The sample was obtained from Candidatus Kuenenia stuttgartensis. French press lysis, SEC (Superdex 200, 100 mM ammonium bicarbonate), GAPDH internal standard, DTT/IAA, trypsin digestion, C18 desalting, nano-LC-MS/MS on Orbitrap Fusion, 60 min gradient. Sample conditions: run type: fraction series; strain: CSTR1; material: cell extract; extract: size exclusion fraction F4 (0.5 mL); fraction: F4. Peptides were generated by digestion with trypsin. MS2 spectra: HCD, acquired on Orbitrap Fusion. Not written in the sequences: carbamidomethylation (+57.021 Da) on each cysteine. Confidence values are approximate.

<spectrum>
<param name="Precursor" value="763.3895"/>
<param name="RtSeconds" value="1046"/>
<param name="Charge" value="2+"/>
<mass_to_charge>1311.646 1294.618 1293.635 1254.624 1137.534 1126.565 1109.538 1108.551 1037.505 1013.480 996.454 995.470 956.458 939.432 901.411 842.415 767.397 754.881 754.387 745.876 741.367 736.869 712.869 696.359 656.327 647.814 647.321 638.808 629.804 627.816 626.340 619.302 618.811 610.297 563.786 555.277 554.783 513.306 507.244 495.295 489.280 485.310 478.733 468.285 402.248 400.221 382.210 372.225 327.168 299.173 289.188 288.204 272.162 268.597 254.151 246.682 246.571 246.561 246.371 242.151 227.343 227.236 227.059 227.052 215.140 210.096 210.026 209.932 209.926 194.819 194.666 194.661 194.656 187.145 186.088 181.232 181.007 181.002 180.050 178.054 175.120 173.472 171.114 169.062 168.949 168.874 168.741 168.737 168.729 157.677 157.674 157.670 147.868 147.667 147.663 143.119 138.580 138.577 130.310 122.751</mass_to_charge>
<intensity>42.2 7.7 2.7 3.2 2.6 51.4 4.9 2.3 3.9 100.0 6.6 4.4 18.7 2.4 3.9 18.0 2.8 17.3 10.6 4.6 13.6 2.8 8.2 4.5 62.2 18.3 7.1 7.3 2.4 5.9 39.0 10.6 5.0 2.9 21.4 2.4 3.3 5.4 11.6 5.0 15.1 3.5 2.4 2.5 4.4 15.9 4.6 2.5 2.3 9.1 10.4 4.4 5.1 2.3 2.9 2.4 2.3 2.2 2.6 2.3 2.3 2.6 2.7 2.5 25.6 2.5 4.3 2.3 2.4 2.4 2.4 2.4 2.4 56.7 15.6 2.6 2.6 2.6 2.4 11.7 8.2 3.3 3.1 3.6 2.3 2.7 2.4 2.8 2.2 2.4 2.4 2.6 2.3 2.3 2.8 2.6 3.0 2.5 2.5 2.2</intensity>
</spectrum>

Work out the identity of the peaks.
y1+ +R (175.120), y2+ +I (288.204), y3+ +N (402.248), y4+ +S (489.280), y5+ +H (626.340), y6+ +D (741.367), y7+ +T (842.415), y8+ +N (956.458), y8++ (478.733), y9+ +G (1013.480), y9++ (507.244), y10+ +L (1126.565), y10++ (563.786), y11+ +Q (1254.624), y11++ (627.816), y12+ +G (1311.646), y12++ (656.327), y13++ +I (712.869), b2+ +TI (215.140), b3+ +G (272.162), b4+ +Q (400.221), b5+ +L (513.306), b10+ (1037.505), y8-NH3+ (939.432), y9-H2O+ (995.470), y9-NH3+ (996.454), y10-H2O+ (1108.551), y10-NH3+ (1109.538), y10-H2O++ (554.783), y10-NH3++ (555.277), y11-H2O++ (618.811), y11-NH3++ (619.302), y12-H2O+ (1293.635), y12-NH3+ (1294.618), y12-H2O++ (647.321), y12-NH3++ (647.814), b3-H2O+ (254.151), b4-H2O+ (382.210), b5-H2O+ (495.295), a2+ (187.145), a4+ (372.225), a5+ (485.310), precursor-H2O++ (754.387), precursor-NH3++ (754.881), internal IG-CO (143.119), internal IG (171.114), internal GQ (186.088), internal QL (242.151), internal IGQ (299.173)

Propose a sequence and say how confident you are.
TIGQLGNTDHSNIR [0.99]

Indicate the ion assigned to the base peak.
Identity of m/z 1013.480: y9+ - the last 9 residues (GNTDHSNIR), charge 1+.